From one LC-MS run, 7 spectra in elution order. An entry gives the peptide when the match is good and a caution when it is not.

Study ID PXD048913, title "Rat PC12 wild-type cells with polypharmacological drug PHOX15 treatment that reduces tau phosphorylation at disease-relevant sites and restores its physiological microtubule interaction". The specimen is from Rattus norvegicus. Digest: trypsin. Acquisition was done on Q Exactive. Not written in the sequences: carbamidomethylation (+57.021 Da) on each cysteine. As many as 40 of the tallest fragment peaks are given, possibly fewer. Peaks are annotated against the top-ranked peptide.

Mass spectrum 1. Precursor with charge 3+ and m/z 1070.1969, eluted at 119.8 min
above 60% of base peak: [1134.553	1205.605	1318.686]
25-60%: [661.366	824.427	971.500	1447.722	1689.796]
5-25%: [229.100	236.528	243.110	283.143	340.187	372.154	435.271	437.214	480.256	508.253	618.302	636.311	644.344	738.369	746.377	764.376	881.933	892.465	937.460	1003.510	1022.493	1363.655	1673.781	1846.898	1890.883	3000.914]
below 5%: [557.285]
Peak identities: 435.271 y(3) +LFR; 661.366 y(5) +PE; 824.427 y(6) +Y; 971.500 y(7) +F; 1134.553 y(8) +Y; 1205.605 y(9) +A; 1318.686 y(10) +L; 1447.722 y(11) +E; 1846.898 y(15); 437.214 b(4); 508.253 b(5) +A; 636.311 b(6) +Q; 764.376 b(7) +Q; 892.465 b(8) +K; 1890.883 b(17); 644.344 y(5)-NH3; 1673.781 y(13)-NH3; 618.302 b(6)-H2O; 1003.510 b(9)-H2O; 480.256 a(5); 229.100 PM internal; 340.187 PEL internal
Leading candidate: EGIHAQQKEPMIGVN(+0.98)QELAYFYPELFR
Certainty: 0.55
Close rivals: EGIHAQQKEPMIGVNQ(+0.98)ELAYFYPELFR - 0.35
From protein: Alpha-S1-casein (CSN1S1, P02662); Location: 140-166; Organism: Bos taurus

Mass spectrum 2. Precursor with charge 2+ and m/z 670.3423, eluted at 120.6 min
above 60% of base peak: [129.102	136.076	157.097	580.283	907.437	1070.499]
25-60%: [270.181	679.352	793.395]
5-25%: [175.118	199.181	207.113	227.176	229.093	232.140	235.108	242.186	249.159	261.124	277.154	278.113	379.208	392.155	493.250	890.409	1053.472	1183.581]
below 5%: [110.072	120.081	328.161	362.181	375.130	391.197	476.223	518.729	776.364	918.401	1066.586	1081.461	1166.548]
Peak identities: 175.118 y(1) +R; 232.140 y(2) +G; 379.208 y(3) +F; 493.250 y(4) +N; 580.283 y(5) +S; 679.352 y(6) +V; 793.395 y(7) +N; 907.437 y(8) +N; 1070.499 y(9) +Y; 1183.581 y(10) +L; 157.097 b(1) +(+43.01)-L; 270.181 b(2) +L; 362.181 y(3)-NH3; 476.223 y(4)-NH3; 776.364 y(7)-NH3; 890.409 y(8)-NH3; 1053.472 y(9)-NH3; 1166.548 y(10)-NH3; 129.102 a(1); 242.186 a(2); 229.093 NN internal; 249.159 LY-CO internal; 277.154 LY internal; 278.113 YN internal; 328.161 NNV internal; 391.197 LYN internal; 392.155 YNN internal; 120.081 Imm-F; 136.076 Imm-Y
Leading candidate: (+43.01)-LLYNNVSNFGR
Certainty: 0.90
Error: +1.5 ppm; Cleavages seen: 10 of 10; From protein: Clathrin heavy chain 1 (Cltc, P11442); Location: 1216-1226; Organism: Rattus norvegicus

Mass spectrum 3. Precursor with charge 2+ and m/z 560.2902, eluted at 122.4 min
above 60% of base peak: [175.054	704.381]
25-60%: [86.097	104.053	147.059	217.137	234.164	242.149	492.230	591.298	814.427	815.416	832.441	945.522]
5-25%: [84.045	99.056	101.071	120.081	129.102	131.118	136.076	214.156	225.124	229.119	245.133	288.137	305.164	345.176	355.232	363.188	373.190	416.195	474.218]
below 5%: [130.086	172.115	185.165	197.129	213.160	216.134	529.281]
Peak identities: 363.188 y(3) +ESK; 492.230 y(4) +E; 591.298 y(5) +V; 704.381 y(6) +L; 832.441 y(7) +Q; 945.522 y(8) +L; 175.054 b(1) +(+43.01)-M; 288.137 b(2) +L; 416.195 b(3) +Q; 529.281 b(4) +L; 129.102 y(1)-H2O; 130.086 y(1)-NH3; 216.134 y(2)-H2O; 345.176 y(3)-H2O; 474.218 y(4)-H2O; 814.427 y(7)-H2O; 815.416 y(7)-NH3; 147.059 a(1); 185.165 LV-CO internal; 213.160 LV internal; 214.156 LQ-CO internal; 229.119 VE internal; 242.149 LQ internal; 355.232 LQL internal; 84.045 Imm-E-H2O; 86.097 Imm-L/I; 101.071 Imm-Q; 104.053 Imm-M
Leading candidate: (+43.01)-MLQLVEESK
Certainty: 0.90
Error: +1.5 ppm; Cleavages seen: 6 of 8; From protein: Synaptosomal-associated protein 25 (Snap25, P60881); Location: 32-40; Organism: Rattus norvegicus

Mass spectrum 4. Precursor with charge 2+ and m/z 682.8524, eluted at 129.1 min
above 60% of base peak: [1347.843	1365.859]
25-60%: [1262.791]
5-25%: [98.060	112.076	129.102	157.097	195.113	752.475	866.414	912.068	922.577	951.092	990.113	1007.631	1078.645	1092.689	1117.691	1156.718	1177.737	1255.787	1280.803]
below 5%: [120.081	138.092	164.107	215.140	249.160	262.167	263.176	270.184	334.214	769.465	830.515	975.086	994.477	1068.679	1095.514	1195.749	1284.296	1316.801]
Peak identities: 866.414 y(7); 994.477 y(8) +Q; 1095.514 y(9) +T; 157.097 b(1) +(+43.01)-L; 270.184 b(2) +L; 129.102 a(1); 120.081 Imm-F
Leading candidate: (+43.01)-LLTQGFTNWNK
Certainty: 0.40

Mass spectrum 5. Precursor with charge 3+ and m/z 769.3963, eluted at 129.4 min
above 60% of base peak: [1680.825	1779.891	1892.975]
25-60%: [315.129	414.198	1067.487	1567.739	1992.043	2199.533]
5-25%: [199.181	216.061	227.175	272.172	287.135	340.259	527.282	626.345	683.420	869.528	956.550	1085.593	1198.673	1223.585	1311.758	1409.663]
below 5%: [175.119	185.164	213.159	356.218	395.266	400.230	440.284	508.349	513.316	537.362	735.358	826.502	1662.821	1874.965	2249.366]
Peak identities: 175.119 y(1) +R; 1067.487 y(10); 1223.585 y(11) +R; 1409.663 y(12) +W; 1567.739 y(14) +TG; 1680.825 y(15) +L; 1779.891 y(16) +V; 1892.975 y(17) +I; 1992.043 y(18) +V; 216.061 b(2) +(+43.01)-GD; 315.129 b(3) +V; 414.198 b(4) +V; 527.282 b(5) +I; 626.345 b(6) +V; 1662.821 y(15)-H2O; 1874.965 y(17)-H2O; 287.135 a(3); 185.164 VI-CO internal; 213.159 VI internal
Leading candidate: (+43.01)-GDVVIVLTGWRPGSGFTNTMR
Certainty: 0.85
Error: +1.4 ppm; Cleavages seen: 10 of 20

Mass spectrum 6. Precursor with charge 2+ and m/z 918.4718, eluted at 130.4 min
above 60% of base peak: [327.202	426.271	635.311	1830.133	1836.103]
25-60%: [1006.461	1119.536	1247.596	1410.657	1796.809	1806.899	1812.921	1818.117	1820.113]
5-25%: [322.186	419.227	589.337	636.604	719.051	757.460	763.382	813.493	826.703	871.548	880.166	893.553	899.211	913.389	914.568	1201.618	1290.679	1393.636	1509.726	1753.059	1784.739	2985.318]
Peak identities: 322.186 y(2) +FR; 635.311 y(5) +PSE; 763.382 y(6) +Q; 1006.461 y(8) +EN; 1119.536 y(9) +L; 1247.596 y(10) +Q; 1410.657 y(11) +Y; 1509.726 y(12) +V; 327.202 b(3) +(+43.01)-GLI; 426.271 b(4) +V; 589.337 b(5) +Y; 1201.618 b(10); 1393.636 y(11)-NH3
Leading candidate: (+43.01)-GLIVYQLENQPSEFR
Certainty: 0.90
Error: +4.2 ppm; Cleavages seen: 8 of 14; From protein: mRNA export factor (Rae1, Q3SWS8); Location: 191-205; Organism: Rattus norvegicus

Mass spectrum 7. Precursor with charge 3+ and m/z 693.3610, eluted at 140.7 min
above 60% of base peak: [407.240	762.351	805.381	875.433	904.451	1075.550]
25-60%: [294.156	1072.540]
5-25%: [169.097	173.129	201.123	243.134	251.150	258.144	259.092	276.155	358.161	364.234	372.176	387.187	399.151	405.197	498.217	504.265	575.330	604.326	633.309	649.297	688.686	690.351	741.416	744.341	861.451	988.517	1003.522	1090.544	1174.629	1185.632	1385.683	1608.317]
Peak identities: 276.155 y(2) +EK; 405.197 y(3) +E; 504.265 y(4) +V; 633.309 y(5) +E; 762.351 y(6) +E; 875.433 y(7) +I; 988.517 y(8) +I; 1075.550 y(9) +S; 1174.629 y(10) +V; 294.156 b(2) +(+43.01)-LH; 407.240 b(3) +L; 575.330 b(5) +PA; 690.351 b(6) +D; 805.381 b(7) +D; 904.451 b(8) +V; 1003.522 b(9) +V; 1090.544 b(10) +S; 258.144 y(2)-H2O; 387.187 y(3)-H2O; 744.341 y(6)-H2O; 1072.540 b(10)-H2O; 1185.632 b(11)-H2O; 169.097 PA internal; 173.129 SI-CO internal; 201.123 SI internal; 243.134 IE internal; 251.150 HL internal; 259.092 EE internal; 358.161 EEV internal; 372.176 IEE internal; 399.151 PADD internal; 498.217 PADDV internal
Leading candidate: (+43.01)-LHLPADDVVSIIEEVEEK
Certainty: 0.80